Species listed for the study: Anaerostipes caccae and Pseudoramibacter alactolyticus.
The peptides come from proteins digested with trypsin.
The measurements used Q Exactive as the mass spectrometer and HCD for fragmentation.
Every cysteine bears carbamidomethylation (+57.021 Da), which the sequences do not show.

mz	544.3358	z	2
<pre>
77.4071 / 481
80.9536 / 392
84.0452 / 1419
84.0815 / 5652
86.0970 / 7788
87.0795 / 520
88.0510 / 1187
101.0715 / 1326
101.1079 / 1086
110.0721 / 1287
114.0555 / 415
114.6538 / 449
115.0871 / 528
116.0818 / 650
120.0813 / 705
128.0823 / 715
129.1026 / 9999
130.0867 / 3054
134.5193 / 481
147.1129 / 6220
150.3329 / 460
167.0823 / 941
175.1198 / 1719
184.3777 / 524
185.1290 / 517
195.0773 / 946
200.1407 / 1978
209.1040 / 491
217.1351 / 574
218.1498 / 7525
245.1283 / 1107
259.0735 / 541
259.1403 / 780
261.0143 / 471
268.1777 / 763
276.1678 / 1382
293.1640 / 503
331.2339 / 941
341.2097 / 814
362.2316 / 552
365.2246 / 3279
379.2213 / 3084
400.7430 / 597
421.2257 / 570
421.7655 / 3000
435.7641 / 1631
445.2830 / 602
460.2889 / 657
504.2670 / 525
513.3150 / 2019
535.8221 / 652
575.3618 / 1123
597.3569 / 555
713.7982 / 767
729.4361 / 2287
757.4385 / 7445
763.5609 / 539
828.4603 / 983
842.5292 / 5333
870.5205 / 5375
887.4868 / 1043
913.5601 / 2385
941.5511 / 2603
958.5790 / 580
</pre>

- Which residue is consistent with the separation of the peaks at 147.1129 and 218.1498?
  The observed gap, 71.0369, agrees with the residue mass of alanine (A), 71.0371.

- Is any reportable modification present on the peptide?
  Modifications to report: none.

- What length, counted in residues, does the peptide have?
  9 residues long.

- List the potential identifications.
  KRVEPFIAK
Est. probability: 99%

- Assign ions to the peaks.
  - immonium E-H2O, 84.05
- immonium K-NH3, 84.08
- immonium L/I, 86.10
- a1, 101.11
- immonium F, 120.08
- y1-H2O, 129.10
- y1-NH3, 130.09
- y1, 147.11
- internal IA, 185.13
- y2-H2O, 200.14
- internal PF-CO, 217.14
- y2, 218.15
- internal PF, 245.13
- b2-NH3, 268.18
- y3, 331.23
- b6^2, 379.22
- b7^2, 435.76
- y4-H2O, 460.29
- b4, 513.32
- prec-NH3^2, 535.82
- a6, 729.44
- b6, 757.44
- a7, 842.53
- b7, 870.52
- a8, 913.56
- b8, 941.55

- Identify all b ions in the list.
  b4, b6, b7 and b8.